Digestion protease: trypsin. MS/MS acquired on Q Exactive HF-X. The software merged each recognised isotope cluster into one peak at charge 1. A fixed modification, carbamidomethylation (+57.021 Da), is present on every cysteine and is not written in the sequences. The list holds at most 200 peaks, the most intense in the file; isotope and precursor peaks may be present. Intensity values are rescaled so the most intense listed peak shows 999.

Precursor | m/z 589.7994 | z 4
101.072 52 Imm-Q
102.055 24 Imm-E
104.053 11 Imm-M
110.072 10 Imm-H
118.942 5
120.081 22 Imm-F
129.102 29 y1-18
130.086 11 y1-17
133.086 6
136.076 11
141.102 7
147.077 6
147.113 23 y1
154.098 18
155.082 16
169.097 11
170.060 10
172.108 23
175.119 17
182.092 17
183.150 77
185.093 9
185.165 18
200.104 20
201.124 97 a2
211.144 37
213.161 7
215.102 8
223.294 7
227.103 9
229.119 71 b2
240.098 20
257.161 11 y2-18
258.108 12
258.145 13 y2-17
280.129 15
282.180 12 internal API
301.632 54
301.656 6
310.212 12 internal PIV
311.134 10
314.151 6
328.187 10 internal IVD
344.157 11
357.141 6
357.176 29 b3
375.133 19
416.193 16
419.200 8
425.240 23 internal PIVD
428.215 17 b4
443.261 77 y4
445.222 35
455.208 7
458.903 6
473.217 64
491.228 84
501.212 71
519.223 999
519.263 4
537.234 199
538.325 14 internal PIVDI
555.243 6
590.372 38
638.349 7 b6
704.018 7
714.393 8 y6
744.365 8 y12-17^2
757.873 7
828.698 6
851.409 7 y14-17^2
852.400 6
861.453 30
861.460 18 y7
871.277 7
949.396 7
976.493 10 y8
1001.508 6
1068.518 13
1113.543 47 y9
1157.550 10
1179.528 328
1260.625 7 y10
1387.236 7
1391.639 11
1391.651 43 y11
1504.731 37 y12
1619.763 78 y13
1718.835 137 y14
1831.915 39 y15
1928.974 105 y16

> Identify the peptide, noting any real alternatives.
VEQAPIVDIMFHDFRDPAQK
Conf.: high

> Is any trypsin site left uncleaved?
Cleavage was missed after R15, for a total of 1.

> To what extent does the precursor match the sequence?
Theoretical m/z = 589.7993, thus error = +0.1 ppm.

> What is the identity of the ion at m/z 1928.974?
m/z 1928.974 = y16; the last 16 residues (PIVDIMFHDFRDPAQK), charge 1+.